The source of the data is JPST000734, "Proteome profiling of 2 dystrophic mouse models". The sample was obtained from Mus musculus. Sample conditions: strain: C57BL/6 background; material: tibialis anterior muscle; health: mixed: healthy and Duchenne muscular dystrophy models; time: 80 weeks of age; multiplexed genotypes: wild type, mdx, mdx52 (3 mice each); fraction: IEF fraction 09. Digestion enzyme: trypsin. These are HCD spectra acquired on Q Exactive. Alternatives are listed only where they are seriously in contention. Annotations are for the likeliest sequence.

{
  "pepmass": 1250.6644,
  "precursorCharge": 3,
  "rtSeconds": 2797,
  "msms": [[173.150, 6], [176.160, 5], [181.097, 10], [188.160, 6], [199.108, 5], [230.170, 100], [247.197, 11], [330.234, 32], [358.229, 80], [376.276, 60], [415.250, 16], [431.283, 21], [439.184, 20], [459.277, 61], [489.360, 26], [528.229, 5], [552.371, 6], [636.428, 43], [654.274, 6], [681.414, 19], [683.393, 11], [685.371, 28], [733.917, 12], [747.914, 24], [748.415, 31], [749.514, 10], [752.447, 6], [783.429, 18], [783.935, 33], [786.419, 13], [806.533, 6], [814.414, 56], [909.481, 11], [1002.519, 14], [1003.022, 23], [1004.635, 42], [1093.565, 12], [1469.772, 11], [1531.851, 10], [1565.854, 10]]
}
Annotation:
m/z 181.10: internal-TP-18
m/z 199.11: internal-TP
m/z 230.17: whole tag
m/z 330.23: a1
m/z 358.23: b1
m/z 376.28: y1
m/z 431.28: a2
m/z 439.18: internal-PPED
m/z 459.28: b2
m/z 489.36: y2
m/z 528.23: internal-PTAEE
m/z 552.37: internal-PPK[TMT6plex]
m/z 636.43: y3
m/z 654.27: internal-PPEDQS
m/z 681.41: internal-EPPK[TMT6plex]
m/z 683.39: b8^2
m/z 685.37: b4
m/z 747.91: b9^2
m/z 748.42: b9^2 isotope
m/z 749.51: y4
m/z 752.45: internal-PPK[TMT6plex]EA
m/z 783.43: b10^2
m/z 783.94: b10^2 isotope
m/z 786.42: a5
m/z 806.53: y5
m/z 814.41: b5
m/z 1002.52: b14^2
m/z 1003.02: b14^2 isotope
m/z 1004.64: y7
m/z 1531.85: y12
m/z 1565.85: b10
Leading candidate: [TMT6plex]-QTPEEPPK[TMT6plex]EAPPEDQSPTAEEPTGIFLK[TMT6plex], 0.99
Modified residues: a TMT 6/10/11-plex tag on the N-terminus, a TMT 6/10/11-plex tag on K8 and a TMT 6/10/11-plex tag on K28
Chemical formula: C159[13C]12H268N35[15N]3O55
Monoisotopic mass: 3748.9656 Da
Error: +1.5 ppm
Share of listed intensity explained: 90%
Bond coverage: 15 of 27
Taxon: Mus musculus